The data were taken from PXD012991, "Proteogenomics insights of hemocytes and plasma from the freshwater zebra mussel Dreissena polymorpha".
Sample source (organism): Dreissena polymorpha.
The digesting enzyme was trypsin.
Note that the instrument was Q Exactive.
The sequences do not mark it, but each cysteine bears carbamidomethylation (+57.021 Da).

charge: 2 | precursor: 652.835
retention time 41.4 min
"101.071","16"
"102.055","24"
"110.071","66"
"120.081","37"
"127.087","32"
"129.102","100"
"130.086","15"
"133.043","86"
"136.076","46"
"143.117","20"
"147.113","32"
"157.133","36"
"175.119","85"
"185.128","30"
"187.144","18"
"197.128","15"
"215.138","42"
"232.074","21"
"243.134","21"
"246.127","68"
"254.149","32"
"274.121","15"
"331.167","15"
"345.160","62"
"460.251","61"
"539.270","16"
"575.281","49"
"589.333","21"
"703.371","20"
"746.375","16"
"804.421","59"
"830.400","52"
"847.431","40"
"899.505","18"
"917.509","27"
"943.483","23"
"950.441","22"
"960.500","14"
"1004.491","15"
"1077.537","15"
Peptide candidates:
1) LACITK[Carbamyl]DGVER: probable, 90%
Chemical formula: C53H93N17O19S | Calculated mass: 1303.6554 Da | Measured neutral mass: 1303.655 Da | Order not fixed by the main ion series: L1-A2, G8-E10
Fragment ions:
175.119: y1
460.251: y4
575.281: y5
746.375: y6
847.431: y7
960.500: y8
185.128: b2
345.160: b3
830.400: y7-NH3
943.483: y8-NH3
157.133: a2
102.055: imm(E)
133.043: imm(C(cam))